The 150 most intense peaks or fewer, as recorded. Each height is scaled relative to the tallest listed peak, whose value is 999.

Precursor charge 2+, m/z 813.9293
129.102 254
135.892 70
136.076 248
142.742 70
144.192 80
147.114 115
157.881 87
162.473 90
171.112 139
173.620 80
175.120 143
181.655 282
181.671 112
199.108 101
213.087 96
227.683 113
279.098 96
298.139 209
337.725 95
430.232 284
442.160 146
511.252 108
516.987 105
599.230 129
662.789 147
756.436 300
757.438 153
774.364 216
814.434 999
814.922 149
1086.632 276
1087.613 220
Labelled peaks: 175.120 (y1 +R); 756.436 (y7); 1086.632 (y10 +TTK); 279.098 (b2 +YD); 442.160 (b3 +Y); 136.076 (immonium Y); 757.438 (y7 13C)
Assignment: YDYVTTKPLTAAQR (90%)
Mods: none
Mass error: +1.7 ppm
Intensity explained: 24%
Bond coverage: 5 of 13
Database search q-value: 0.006
Neutral mass: 1625.844 Da
Order taken from the database: Y1-D2, T5-K7, P8-Q13

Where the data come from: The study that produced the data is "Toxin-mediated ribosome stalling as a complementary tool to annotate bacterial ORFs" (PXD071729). Species: Mycobacterium tuberculosis H37Rv. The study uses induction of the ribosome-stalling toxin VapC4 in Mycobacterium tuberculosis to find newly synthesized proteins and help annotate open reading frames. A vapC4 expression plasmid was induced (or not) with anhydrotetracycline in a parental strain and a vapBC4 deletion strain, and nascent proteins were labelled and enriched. The proteins underwent trypsin digestion. Instrument for these spectra: Orbitrap Eclipse.